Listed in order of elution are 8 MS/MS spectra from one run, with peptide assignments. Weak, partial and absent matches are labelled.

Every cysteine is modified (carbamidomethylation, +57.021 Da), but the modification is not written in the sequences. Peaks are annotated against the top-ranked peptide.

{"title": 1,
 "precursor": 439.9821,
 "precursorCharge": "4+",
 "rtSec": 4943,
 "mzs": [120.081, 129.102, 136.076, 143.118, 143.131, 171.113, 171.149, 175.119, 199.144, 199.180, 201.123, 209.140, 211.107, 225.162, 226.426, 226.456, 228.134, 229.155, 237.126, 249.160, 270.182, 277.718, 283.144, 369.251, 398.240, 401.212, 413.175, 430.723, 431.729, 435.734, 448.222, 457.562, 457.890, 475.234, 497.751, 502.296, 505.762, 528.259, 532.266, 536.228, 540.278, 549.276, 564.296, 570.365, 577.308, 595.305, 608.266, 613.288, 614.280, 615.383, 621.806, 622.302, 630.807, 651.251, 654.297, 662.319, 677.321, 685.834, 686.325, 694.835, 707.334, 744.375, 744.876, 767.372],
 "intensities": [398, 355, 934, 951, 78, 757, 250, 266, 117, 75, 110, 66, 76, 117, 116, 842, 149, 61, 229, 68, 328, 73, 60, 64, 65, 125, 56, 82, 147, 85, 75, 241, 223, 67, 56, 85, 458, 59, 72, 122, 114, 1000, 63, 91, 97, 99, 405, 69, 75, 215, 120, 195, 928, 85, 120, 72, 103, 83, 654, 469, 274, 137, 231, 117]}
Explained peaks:
m/z 549.28: y10^2+
m/z 143.12: a2
m/z 136.08: Imm-Y
m/z 630.81: y11^2+
m/z 171.11: b2
m/z 686.33: y12-NH3^2+
m/z 694.84: y12^2+
m/z 505.76: y9^2+
m/z 270.18: b3
m/z 175.12: y1
m/z 171.15: int VV-CO
m/z 744.88: y13^2+ isotope
m/z 622.30: y11-NH3^2+
m/z 228.13: int VQ
m/z 744.38: y13^2+
m/z 401.21: y3
m/z 621.81: y11-H2O^2+
m/z 199.14: int VV
m/z 540.28: y10-H2O^2+
m/z 435.73: y7^2+
m/z 685.83: y12-H2O^2+
m/z 398.24: int AVVQ
m/z 369.25: b4
Call: VAVVQYSGT[Dehydrated]GQQRPER, strong, 85%

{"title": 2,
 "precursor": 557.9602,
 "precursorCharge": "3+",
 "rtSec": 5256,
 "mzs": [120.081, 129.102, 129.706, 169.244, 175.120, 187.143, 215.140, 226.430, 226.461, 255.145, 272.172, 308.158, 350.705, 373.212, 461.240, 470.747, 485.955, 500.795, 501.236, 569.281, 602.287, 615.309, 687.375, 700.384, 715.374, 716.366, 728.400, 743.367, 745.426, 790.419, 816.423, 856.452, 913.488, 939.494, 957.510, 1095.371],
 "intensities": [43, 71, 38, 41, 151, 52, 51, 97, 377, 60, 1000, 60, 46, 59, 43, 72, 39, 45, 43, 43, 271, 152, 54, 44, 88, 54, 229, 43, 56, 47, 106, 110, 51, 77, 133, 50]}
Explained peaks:
m/z 272.17: y2
m/z 602.29: y5
m/z 728.40: b6
m/z 615.31: b5
m/z 175.12: y1
m/z 957.51: b8
m/z 856.45: b7
m/z 816.42: y7
m/z 715.37: y6
m/z 939.49: b8-H2O
m/z 470.75: b8-NH3^2+
m/z 308.16: b5^2+
m/z 255.15: y2-NH3
m/z 187.14: int TI-CO
m/z 215.14: int TI
m/z 501.24: y4
Call: IDRTELQTITNDPR, very strong, 99%
Termini: one end was not made by the enzyme

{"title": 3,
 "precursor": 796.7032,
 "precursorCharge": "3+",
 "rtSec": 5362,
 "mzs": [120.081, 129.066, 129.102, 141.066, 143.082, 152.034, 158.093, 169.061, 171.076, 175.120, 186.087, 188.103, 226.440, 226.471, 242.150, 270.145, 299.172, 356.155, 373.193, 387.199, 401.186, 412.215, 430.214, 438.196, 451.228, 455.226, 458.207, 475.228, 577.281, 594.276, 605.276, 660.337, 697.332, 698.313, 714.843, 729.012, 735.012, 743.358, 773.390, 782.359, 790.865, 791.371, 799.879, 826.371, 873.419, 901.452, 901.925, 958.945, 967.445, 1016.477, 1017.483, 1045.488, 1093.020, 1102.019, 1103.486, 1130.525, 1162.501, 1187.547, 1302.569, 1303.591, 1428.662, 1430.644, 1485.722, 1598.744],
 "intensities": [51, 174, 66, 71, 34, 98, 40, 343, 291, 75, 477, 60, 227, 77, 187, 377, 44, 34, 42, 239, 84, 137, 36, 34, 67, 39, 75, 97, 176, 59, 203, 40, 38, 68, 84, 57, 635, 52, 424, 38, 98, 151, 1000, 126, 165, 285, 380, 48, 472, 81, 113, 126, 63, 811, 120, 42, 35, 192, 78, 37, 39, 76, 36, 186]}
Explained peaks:
m/z 799.88: y16^2+
m/z 1102.02: y22^2+
m/z 735.01: y22^3+
m/z 186.09: b2
m/z 967.45: y19^2+
m/z 773.39: y7
m/z 901.93: y18^2+
m/z 270.15: int P[Oxidation]GV
m/z 169.06: b2-NH3
m/z 171.08: int P[Oxidation]G
m/z 901.45: y9
m/z 387.20: y7^2+
m/z 605.28: int P[Oxidation]GVMGF
m/z 1187.55: y12
m/z 242.15: int P[Oxidation]K
m/z 1598.74: y16
m/z 129.07: int GA
m/z 873.42: y17^2+
m/z 791.37: y16-NH3^2+
m/z 1045.49: y21^2+
m/z 790.87: y16-H2O^2+
m/z 475.23: y4
m/z 714.84: y14^2+
m/z 401.19: int P[Oxidation]GVM
m/z 1016.48: y10
m/z 458.21: y4-NH3
m/z 175.12: y1
m/z 451.23: y9^2+
m/z 1093.02: y22-H2O^2+
m/z 594.28: y12^2+
m/z 743.36: y15^2+
m/z 120.08: Imm-F
m/z 958.95: y19-NH3^2+
m/z 299.17: int GP[Oxidation]K
m/z 1130.53: y11
m/z 158.09: a2
m/z 660.34: y6
m/z 1428.66: y14
m/z 455.23: b5
m/z 697.33: y21^3+
m/z 1485.72: y15
m/z 143.08: int P[Oxidation]G-CO
m/z 438.20: b5-NH3
m/z 356.16: b4
Call: GQP[Oxidation]GVMGFP[Oxidation]GP[Oxidation]KGNDGAP[Oxidation]GKNGER, moderate, 75%

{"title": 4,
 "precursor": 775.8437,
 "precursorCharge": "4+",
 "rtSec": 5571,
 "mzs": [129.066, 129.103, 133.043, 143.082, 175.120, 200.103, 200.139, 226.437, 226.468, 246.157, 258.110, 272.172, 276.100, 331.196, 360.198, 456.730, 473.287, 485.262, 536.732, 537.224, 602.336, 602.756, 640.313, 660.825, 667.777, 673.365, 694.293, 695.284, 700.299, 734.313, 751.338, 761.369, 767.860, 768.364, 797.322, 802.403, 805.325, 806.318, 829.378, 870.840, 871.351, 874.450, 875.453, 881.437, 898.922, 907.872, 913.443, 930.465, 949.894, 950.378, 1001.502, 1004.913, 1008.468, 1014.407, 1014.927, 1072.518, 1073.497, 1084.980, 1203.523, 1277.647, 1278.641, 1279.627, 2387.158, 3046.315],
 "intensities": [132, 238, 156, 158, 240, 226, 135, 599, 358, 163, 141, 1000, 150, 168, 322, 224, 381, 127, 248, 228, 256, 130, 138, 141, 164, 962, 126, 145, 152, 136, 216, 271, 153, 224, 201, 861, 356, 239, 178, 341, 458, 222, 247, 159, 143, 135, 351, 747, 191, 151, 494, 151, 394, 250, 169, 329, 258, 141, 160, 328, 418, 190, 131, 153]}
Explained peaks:
m/z 673.37: y6
m/z 802.40: y7
m/z 930.47: y8
m/z 1001.50: y9
m/z 473.29: y4
m/z 805.33: b14^2+
m/z 913.44: y8-NH3
m/z 870.84: b15^2+
m/z 1072.52: y10
m/z 360.20: y3
m/z 602.34: y5
m/z 536.73: b9^2+
m/z 175.12: y1
m/z 537.22: b14^3+
m/z 200.10: int QA
m/z 456.73: y8-H2O^2+
m/z 949.89: b17^2+
m/z 829.38: b7
m/z 667.78: b11^2+
m/z 246.16: y2
m/z 1203.52: b10
m/z 143.08: int AA
m/z 1004.91: b18-H2O^2+
m/z 276.10: int M[Oxidation]AG
m/z 258.11: int QE
m/z 129.07: int AG
Call: RKQDDADQDMMM[Oxidation]AGMASQAAQEAEINAR selected as M+2, moderate, 75% or RKQDDADQDMMMAGM[Oxidation]ASQAAQEAEINAR selected as M+2, very weak, 20%
These differ only in where the modification sits.

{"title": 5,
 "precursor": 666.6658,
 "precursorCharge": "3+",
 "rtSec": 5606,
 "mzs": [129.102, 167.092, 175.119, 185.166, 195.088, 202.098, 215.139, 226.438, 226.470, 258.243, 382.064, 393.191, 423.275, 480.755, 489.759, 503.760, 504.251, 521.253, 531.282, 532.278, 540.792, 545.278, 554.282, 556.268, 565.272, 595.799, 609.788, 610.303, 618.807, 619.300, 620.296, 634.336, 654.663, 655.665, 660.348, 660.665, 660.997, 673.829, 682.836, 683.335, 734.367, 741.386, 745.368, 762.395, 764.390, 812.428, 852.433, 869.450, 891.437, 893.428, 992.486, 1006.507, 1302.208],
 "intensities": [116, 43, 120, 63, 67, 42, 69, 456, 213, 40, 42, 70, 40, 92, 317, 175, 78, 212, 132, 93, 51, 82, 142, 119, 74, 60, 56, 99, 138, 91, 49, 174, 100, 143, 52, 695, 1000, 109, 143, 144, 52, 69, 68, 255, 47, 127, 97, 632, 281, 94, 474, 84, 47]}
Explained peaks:
m/z 661.00: parent-NH3^3+
m/z 660.67: parent-H2O^3+
m/z 869.45: b8
m/z 992.49: y8
m/z 891.44: y7
m/z 762.40: y6
m/z 521.25: y4
m/z 503.76: b9^2+
m/z 634.34: y5
m/z 683.34: b12^2+ isotope
m/z 682.84: b12^2+
m/z 554.28: b10^2+
m/z 618.81: b11^2+
m/z 812.43: b7
m/z 175.12: y1
m/z 556.27: y9-H2O^2+
m/z 673.83: b12-H2O^2+
m/z 1006.51: b9
m/z 545.28: b10-H2O^2+
m/z 565.27: y9^2+
m/z 393.19: y3
m/z 741.39: b6
m/z 215.14: a2
m/z 745.37: y6-NH3
m/z 195.09: int GH
m/z 620.30: y11-H2O^2+
m/z 167.09: int GH-CO
Call: ELNREVAGHTEQLQMSR, very strong, 99%
Termini: one end was not made by the enzyme

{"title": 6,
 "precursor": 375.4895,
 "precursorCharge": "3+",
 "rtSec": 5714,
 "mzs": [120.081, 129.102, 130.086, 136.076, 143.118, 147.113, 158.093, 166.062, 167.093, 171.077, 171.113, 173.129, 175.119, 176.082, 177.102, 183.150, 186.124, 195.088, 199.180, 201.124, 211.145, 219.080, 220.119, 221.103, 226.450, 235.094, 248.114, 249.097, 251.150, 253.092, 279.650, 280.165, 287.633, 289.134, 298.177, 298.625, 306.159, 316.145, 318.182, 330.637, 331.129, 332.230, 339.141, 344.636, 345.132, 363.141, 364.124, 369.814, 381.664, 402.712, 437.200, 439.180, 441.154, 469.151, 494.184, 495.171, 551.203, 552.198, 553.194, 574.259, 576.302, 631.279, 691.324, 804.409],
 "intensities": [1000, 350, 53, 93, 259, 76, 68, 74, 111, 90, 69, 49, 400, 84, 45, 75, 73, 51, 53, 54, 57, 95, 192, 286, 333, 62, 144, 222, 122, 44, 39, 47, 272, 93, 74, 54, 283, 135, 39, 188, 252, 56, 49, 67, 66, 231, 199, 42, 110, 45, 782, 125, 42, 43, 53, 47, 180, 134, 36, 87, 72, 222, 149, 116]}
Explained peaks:
m/z 437.20: y3
m/z 175.12: y1
m/z 306.16: y2
m/z 287.63: y4^2+
m/z 363.14: b3
m/z 249.10: b2-NH3
m/z 631.28: y5
m/z 551.20: b5
m/z 248.11: b2-H2O
m/z 316.15: y5^2+
m/z 381.66: y6^2+
m/z 289.13: y2-NH3
m/z 574.26: y4
m/z 158.09: y1-NH3
m/z 344.64: b6^2+
m/z 345.13: b3-H2O
m/z 494.18: b4
m/z 369.81: parent-NH3^3+
Call: QHD[Dehydrated]MGHMMR, strong, 90%

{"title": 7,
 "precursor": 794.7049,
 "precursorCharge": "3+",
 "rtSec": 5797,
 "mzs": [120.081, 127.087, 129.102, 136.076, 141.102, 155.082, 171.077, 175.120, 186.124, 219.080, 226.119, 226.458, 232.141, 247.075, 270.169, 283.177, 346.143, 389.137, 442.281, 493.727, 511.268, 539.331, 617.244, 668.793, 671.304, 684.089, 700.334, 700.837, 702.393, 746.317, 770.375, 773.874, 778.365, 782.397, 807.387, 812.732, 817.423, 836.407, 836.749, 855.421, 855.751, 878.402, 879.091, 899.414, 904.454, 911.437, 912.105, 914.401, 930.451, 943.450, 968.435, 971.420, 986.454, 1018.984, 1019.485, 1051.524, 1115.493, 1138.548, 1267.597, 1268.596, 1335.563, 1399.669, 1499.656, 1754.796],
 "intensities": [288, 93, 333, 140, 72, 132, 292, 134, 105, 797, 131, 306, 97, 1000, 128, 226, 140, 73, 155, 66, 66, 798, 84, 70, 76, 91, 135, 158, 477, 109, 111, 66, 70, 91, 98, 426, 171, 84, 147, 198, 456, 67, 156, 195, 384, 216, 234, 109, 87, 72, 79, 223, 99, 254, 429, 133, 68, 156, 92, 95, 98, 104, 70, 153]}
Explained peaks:
m/z 247.08: b2
m/z 539.33: y5
m/z 219.08: a2
m/z 702.39: y6
m/z 1019.49: y18^2+ isotope
m/z 904.45: y8
m/z 120.08: Imm-F
m/z 1018.98: y18^2+
m/z 283.18: int PGK
m/z 817.42: y7
m/z 1138.55: y10
m/z 442.28: y4
m/z 1754.80: y15
m/z 346.14: b3
m/z 136.08: Imm-Y
m/z 175.12: y1
m/z 1051.52: y9
m/z 155.08: int PG
m/z 270.17: y5^2+
m/z 186.12: int GK
m/z 232.14: y2
m/z 1268.60: y11 isotope
m/z 127.09: int PG-CO
m/z 1267.60: y11
m/z 617.24: int PMCVE
m/z 671.30: int PGKPMC
m/z 511.27: int PGKPM
Call: DMVPGKPMCVESFSDYPPLGR, very strong, 99%
Termini: one end was not made by the enzyme

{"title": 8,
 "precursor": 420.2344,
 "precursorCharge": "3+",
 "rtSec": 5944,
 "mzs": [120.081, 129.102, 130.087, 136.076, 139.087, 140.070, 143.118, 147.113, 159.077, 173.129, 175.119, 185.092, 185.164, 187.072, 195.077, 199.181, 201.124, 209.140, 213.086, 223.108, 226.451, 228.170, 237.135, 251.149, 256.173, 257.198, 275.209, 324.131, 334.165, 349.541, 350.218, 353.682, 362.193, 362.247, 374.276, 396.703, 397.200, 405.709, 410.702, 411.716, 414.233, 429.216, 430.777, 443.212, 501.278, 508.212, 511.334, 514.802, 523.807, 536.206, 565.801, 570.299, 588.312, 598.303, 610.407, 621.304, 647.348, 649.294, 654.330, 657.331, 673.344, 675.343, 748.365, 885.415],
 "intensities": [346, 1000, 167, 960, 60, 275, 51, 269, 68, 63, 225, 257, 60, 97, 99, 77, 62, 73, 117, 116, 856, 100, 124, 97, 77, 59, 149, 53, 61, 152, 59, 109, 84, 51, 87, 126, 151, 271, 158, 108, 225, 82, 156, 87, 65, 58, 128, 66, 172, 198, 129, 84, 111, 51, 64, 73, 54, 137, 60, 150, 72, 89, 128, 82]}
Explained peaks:
m/z 129.10: y1-H2O
m/z 147.11: y1
m/z 185.09: a2
m/z 414.23: parent-H2O^3+
m/z 536.21: b5
m/z 523.81: y9^2+
m/z 130.09: y1-NH3
m/z 430.78: y7^2+
m/z 349.54: y9^3+
m/z 275.21: y2
m/z 649.29: b6
m/z 511.33: y4
m/z 748.37: b7
m/z 213.09: b2
m/z 195.08: b2-H2O
m/z 443.21: b8^2+
m/z 374.28: y3
m/z 885.42: b8
m/z 256.17: y4^2+
m/z 514.80: y9-H2O^2+
m/z 610.41: y5
m/z 257.20: y2-H2O
m/z 350.22: int HLV
m/z 508.21: a5
m/z 324.13: int GEH
m/z 362.25: y6^2+
Call: ET[Dehydrated]GEHLVHVKK, moderate, 70% or E[Dehydrated]TGEHLVHVKK, very weak, 20%
These differ only in where the modification sits.

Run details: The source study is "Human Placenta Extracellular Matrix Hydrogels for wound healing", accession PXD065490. Derived from Homo sapiens. The study develops injectable hydrogels from decellularized human placental extracellular matrix, with and without tannic acid crosslinking, for wound healing. Proteomics was used to characterise the protein content of the decellularized placental matrix; the runs form no compared groups. The sample: material: decellularized placental extracellular matrix. Protein digestion was performed with trypsin. Instrument for these spectra: Orbitrap Exploris 480.